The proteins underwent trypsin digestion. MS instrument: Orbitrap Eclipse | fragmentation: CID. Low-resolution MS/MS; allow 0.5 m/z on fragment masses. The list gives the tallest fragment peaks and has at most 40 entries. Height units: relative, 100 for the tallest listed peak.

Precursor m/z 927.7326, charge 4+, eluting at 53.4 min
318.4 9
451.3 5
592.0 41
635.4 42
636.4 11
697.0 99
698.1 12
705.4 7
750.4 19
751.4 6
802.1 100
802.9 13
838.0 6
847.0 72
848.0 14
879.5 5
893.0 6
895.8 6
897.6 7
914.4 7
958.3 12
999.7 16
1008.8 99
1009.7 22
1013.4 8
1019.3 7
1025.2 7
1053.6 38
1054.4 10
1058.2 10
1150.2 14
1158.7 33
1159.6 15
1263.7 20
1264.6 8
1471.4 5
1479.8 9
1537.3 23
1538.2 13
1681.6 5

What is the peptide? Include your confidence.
{"[+304.2071]-EQSTK[+304.2071]PIPLPQSTPGEGDNDEEDPSK[+304.2071]": "confident, 99%"}

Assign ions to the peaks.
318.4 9 y3²⁺
451.3 5 y1
592.0 41 b5²⁺
635.4 42 y3
636.4 11 y3+i
697.0 99 b7²⁺
698.1 12 none
705.4 7 y10²⁺
750.4 19 y4 or b4
751.4 6 none
802.1 100 b9²⁺
802.9 13 none
838.0 6 y13-H2O²⁺
847.0 72 y13²⁺
848.0 14 none
879.5 5 y5
893.0 6 none
895.8 6 none
897.6 7 y14²⁺
914.4 7 b11²⁺
958.3 12 b12²⁺
999.7 16 b13-H2O²⁺
1008.8 99 b13²⁺
1009.7 22 none
1013.4 8 none
1019.3 7 none
1025.2 7 none
1053.6 38 y17²⁺
1054.4 10 none
1058.2 10 none
1150.2 14 b16²⁺
1158.7 33 y19²⁺
1159.6 15 none
1263.7 20 y21²⁺
1264.6 8 none
1471.4 5 none
1479.8 9 b22²⁺ or y22²⁺
1537.3 23 b23²⁺
1538.2 13 none
1681.6 5 none

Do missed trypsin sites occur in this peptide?
No site was missed.

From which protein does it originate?
Rho guanine nucleotide exchange factor 12 (ARHGEF12, Q9NZN5), residues 1136 to 1161.

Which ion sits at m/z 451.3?
m/z 451.3 corresponds to y1, i.e. the last residue (K), charge 1+.